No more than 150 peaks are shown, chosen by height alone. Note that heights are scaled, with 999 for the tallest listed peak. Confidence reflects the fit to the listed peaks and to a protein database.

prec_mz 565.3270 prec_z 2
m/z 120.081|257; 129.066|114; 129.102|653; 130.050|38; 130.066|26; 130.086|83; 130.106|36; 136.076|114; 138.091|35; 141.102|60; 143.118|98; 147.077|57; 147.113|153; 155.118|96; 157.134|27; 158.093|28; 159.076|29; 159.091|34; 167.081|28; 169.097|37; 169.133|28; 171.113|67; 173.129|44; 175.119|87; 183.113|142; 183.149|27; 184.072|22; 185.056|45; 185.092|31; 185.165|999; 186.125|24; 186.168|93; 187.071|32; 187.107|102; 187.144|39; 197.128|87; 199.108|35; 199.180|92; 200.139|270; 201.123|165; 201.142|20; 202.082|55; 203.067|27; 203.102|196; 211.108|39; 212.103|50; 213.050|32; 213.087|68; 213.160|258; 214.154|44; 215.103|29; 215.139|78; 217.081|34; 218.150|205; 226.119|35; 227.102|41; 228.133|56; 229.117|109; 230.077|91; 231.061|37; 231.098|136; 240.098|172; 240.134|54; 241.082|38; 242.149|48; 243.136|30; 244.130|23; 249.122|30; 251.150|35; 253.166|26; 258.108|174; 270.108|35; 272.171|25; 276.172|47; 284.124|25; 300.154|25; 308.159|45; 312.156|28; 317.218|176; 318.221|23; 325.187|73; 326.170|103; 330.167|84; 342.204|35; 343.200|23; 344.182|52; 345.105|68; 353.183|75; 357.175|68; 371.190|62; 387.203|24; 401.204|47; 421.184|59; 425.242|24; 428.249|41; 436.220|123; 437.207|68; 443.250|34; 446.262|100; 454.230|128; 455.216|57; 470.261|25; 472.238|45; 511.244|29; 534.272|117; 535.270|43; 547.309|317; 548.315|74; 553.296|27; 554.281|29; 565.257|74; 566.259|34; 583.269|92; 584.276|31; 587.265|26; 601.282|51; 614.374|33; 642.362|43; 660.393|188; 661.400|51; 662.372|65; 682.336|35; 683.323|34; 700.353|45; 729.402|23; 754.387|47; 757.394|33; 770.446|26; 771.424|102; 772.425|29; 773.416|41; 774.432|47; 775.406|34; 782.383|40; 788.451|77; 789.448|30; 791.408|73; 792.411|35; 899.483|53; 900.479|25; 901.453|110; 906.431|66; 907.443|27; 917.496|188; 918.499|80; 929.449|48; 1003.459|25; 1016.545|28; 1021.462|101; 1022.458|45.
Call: LVEQITEVAK
ID confidence: high, 99%
Chemical formula: C50H88N12O17
Calculated mass: 1128.6390 Da
Error: +0.4 ppm
Cleavages seen: 8 of 9
From protein: Aldo-keto reductase yakc [NADP(+)] (AA0117_g10510, A0A177DGT1)
Measured neutral mass: 1128.639 Da
Order not shown by the fragments: L1-V2
Interpreted peaks: a2 (185.165) | y1-H2O (129.102) | y5 (547.309) | y2-H2O (200.139) | b2 (213.160) | y2 (218.150) | y6 (660.393) | y8 (917.496) | y3 (317.218) | y2-NH3 (201.123) | y1 (147.113) | internal ITE-H2O (326.170) | y7-NH3 (771.424) | y4 (446.262) | a2 isotope (186.168) | internal TEV (330.167) | y1-NH3 (130.086) | y8 isotope (918.499) | y7 (788.451) | internal EQI-H2O (353.183) | y5 isotope (548.315) | internal QIT-H2O (325.187) | internal VEQ (357.175) | internal EQI (371.190) | y8-H2O (899.483) | internal ITE (344.182) | y6 isotope (661.400) | internal TEVA (401.204) | internal EQIT (472.238) | y4-H2O (428.249) | b3 (342.204) | internal ITEV (443.250) | y7 isotope (789.448) | y7-NH3 isotope (772.425) | internal TEV-H2O (312.156) | y7-H2O (770.446) | b4 (470.261) | internal EVA (300.154) | y8-H2O isotope (900.479) | y3 isotope (318.221) | internal QIT (343.200) | y2-H2O isotope (201.142)

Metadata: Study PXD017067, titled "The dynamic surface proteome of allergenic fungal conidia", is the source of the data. Live conidia washed in ammonium bicarbonate, shaved with trypsin for 5 min, filtered and dried; secreted proteins purified by C4 SPE and digested. Nano-RSLC C18 reversed-phase, Q Exactive Plus/HF, positive mode, Top10 DDA with HCD. Protease for the digest: trypsin.